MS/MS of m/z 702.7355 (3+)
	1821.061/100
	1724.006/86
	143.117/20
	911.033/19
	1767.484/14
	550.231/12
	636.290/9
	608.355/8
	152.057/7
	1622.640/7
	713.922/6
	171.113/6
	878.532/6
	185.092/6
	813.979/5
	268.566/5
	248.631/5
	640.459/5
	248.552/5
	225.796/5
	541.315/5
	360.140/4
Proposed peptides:
1. GIDPPSLDLLASEGILALRR | 90%
PTMs: none; Formula: C93H160N26O29; Share of listed intensity explained: 72%; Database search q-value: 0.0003; Protein: T-complex protein 1 subunit zeta (cct-6, P46550); Residues: 300-319; Taxon: Caenorhabditis elegans; Residues whose order the peaks leave open: G1-I2, S6-L7, D8-R20
Matched peaks: 143.12 is a2+, 171.11 is b2+, 185.09 is internal PS, 713.92 is y13++, 813.98 is y15++, 911.03 is y17++, 1724.01 is y16+, 1821.06 is y17+

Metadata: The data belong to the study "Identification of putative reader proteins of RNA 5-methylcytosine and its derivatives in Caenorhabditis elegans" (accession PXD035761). The origin of the sample is Caenorhabditis elegans. The sample was digested using trypsin. For these measurements the instrument was Q Exactive. Note that fragments of known charge are reported as if singly charged.